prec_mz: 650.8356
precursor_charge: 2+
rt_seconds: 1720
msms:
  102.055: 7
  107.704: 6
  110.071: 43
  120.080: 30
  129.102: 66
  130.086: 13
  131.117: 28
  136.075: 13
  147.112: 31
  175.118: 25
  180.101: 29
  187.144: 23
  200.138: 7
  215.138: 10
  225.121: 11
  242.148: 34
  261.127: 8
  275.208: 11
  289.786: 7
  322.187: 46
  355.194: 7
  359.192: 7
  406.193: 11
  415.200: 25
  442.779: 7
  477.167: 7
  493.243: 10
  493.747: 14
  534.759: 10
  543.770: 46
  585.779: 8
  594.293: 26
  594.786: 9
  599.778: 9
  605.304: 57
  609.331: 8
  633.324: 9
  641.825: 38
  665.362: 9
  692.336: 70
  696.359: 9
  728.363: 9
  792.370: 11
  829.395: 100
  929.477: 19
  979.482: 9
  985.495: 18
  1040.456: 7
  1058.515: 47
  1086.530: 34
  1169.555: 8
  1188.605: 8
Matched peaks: {"175.12": "y1 +R", "322.19": "y2 +F", "605.30": "y5 +PGE", "692.34": "y6 +S", "829.40": "y7 +H", "415.20": "y7^2+", "985.50": "y9 +GV", "493.24": "y9^2+", "1086.53": "y10 +T", "543.77": "y10^2+", "594.29": "y11^2+ +T", "215.14": "b2 +IT", "609.33": "b6", "696.36": "b7 +S", "979.48": "b10 +PGE", "406.19": "y7-18^2+", "534.76": "y10-18^2+", "1169.56": "y11-18", "585.78": "y11-17^2+", "355.19": "b4-18", "187.14": "a2", "641.83": "precursor-18^2+", "359.19": "int TTGV", "102.06": "imm(E)", "110.07": "imm(H)", "120.08": "imm(F)"}
Suggested sequence: ITTGVHSPGEFR
Assignment confidence: 99%
PTMs: none; Elemental formula: C57H89N17O18; Precursor error: -0.4 ppm; Bonds covered: 8 of 11; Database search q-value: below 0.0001; Protein: Neprilysin-2 (100115299, A0A7M7H5N6); Position in protein: 787-798; Organism: Nasonia vitripennis; Measured neutral mass: 1299.657 Da; Stretches of unproven order: G4-V5, P8-E10

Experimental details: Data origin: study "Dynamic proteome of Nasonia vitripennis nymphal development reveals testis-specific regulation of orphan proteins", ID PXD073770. Species sampled: Nasonia vitripennis. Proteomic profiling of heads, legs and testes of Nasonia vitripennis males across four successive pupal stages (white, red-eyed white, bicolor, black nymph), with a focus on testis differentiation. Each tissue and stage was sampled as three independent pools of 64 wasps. Proteolysis was carried out with trypsin. Acquired on Q Exactive HF.